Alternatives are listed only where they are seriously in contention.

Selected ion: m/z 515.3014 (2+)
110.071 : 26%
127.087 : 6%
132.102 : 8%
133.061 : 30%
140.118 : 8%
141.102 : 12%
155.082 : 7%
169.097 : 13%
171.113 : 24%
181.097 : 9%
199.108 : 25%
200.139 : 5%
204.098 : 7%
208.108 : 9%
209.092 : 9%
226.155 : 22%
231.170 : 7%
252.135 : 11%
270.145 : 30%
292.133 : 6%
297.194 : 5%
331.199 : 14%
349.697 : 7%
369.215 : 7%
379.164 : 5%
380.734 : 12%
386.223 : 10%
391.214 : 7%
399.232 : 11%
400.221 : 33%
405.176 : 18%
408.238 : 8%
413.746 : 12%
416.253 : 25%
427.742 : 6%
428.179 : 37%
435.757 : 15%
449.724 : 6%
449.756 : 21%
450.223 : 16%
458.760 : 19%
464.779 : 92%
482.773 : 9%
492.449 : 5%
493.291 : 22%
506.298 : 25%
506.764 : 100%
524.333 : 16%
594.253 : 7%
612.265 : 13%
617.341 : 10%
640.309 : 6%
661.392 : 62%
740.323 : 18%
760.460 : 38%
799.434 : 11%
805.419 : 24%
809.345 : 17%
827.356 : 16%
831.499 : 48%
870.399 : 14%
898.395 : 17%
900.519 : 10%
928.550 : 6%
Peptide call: TPAVHRHVL
Estimated confidence: very strong
Modified residues: none
Formula: C46H76N16O11
Theoretical neutral mass: 1028.5879 Da
Precursor mass error: +0.3 ppm
Bond coverage: 7 of 8
Protein match: Glutathione synthetase (GSS, P48637)
Order taken from the database: R6-H7
Explained peaks:
immonium H 110.071
y1 132.102
internal-PA-CO 141.102
internal-PA 169.097
a2 171.113
b2-H2O 181.097
b2 199.108
y2 231.170
b3-H2O 252.135
b3 270.145
y5++ 331.199
b4 369.215
y6++ 380.734
b7-H2O++ 391.214
b7++ 400.221
y7++ 416.253
b8++ 449.756
y8++ 464.779
p-H2O++ 506.298
y4 524.333
y5 661.392
y6 760.460
b7 799.434
y7 831.499
y8 928.550

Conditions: This one is from Homo sapiens. The peptides under study were measured in the absence of a protease digestion step. Fragmentation: HCD; instrument: Orbitrap Eclipse.